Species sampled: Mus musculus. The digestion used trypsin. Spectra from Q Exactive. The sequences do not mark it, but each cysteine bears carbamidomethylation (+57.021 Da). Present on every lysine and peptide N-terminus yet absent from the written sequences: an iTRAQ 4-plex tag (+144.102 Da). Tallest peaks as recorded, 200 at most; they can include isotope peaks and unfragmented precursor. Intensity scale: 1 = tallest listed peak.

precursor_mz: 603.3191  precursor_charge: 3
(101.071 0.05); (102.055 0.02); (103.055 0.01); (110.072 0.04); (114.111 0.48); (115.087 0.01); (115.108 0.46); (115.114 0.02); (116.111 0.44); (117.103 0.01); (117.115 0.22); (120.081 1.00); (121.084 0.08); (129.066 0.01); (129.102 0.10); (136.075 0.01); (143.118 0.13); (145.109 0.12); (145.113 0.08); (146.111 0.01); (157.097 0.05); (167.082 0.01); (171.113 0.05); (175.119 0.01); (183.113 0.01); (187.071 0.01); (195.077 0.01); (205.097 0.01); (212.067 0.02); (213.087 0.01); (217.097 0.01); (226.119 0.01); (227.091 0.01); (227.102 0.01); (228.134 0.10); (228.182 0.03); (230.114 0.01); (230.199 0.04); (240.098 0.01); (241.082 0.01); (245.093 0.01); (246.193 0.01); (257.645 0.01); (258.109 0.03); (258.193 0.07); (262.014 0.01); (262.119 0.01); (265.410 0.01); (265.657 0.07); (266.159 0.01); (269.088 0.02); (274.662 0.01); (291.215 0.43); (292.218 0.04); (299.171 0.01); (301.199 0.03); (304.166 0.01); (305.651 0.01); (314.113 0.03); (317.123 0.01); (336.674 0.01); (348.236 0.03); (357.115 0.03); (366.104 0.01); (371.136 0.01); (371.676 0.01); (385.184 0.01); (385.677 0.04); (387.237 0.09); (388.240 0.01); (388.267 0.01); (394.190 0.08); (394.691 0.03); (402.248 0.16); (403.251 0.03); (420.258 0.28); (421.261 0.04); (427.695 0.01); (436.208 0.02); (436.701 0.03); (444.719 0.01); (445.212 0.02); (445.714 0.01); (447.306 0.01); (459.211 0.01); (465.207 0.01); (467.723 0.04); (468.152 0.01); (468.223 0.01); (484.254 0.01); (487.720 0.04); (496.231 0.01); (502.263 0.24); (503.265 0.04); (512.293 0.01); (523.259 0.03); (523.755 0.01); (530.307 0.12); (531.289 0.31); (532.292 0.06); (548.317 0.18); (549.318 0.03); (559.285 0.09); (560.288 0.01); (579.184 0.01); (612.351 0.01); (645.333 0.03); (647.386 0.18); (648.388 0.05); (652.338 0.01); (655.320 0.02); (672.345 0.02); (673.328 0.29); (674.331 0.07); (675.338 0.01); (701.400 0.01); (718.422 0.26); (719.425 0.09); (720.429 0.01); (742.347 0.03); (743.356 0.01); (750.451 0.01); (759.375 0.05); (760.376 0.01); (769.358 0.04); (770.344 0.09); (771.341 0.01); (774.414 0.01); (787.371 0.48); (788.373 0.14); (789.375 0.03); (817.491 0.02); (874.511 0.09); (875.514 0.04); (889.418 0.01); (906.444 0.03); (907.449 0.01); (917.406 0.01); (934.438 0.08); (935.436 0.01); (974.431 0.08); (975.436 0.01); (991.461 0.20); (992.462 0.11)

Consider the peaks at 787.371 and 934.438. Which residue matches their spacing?
The two peaks differ by 147.067; this matches phenylalanine (F), residue mass 147.068.

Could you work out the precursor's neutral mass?
The expression (m/z − 1.00728) × 3 evaluates to 1806.935 Da.

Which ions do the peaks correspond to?
291.215 = y1 +K | 420.258 = y2 +E | 548.317 = y3 +Q | 274.662 = y3++ | 647.386 = y4 +V | 718.422 = y5 +A | 817.491 = y6 +V | 874.511 = y7 +G | 258.193 = b1 +I | 387.237 = b2 +E | 502.263 = b3 +D | 559.285 = b4 +G | 673.328 = b5 +N | 787.371 = b6 +N | 934.438 = b7 +F | 991.461 = b8 +G | 402.248 = y2-H2O | 530.307 = y3-H2O | 531.289 = y3-NH3 | 265.657 = y3-H2O++ | 701.400 = y5-NH3 | 645.333 = y11-NH3++ | 484.254 = b3-H2O | 655.320 = b5-H2O | 769.358 = b6-H2O | 770.344 = b6-NH3 | 917.406 = b7-NH3 | 974.431 = b8-NH3 | 230.199 = a1 | 759.375 = a6 | 906.444 = a7 | 129.102 = internal-GV-CO | 143.118 = internal-VA-CO | 157.097 = internal-GV | 171.113 = internal-VA | 205.097 = internal-FG | 228.134 = internal-VQ | 230.114 = internal-QE-CO | 240.098 = internal-QE-H2O | 258.109 = internal-QE | 262.119 = internal-NF | 299.171 = internal-AVQ | 304.166 = internal-FGV | 101.071 = Q immonium | 102.055 = E immonium | 120.081 = F immonium | 145.109 = cleaved tag | 114.111 = tag reporter | 115.108 = tag reporter | 115.114 = tag reporter | 116.111 = tag reporter | 117.103 = tag reporter | 117.115 = tag reporter | 121.084 = F immonium 13C | 146.111 = cleaved tag 13C | 266.159 = y3-H2O++ 13C | 292.218 = y1 13C | 388.240 = b2 13C | 403.251 = y2-H2O 13C | 421.261 = y2 13C | 503.265 = b3 13C | 532.292 = y3-NH3 13C | 549.318 = y3 13C | 560.288 = b4 13C | 648.388 = y4 13C | 674.331 = b5 13C | 675.338 = b5 13C2 | 719.425 = y5 13C | 720.429 = y5 13C2 | 760.376 = a6 13C | 771.341 = b6-NH3 13C | 788.373 = b6 13C | 789.375 = b6 13C2 | 875.514 = y7 13C | 907.449 = a7 13C | 935.436 = b7 13C | 975.436 = b8-NH3 13C | 992.462 = b8 13C

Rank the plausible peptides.
1. IEDGNNFGVAVQEK - 0.99

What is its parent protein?
Proteasome activator complex subunit 1 (Psme1, P97371), residues 142 to 155.

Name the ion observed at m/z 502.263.
m/z 502.263 is labelled b3, which refers to the first 3 residues (IED), charge 1+.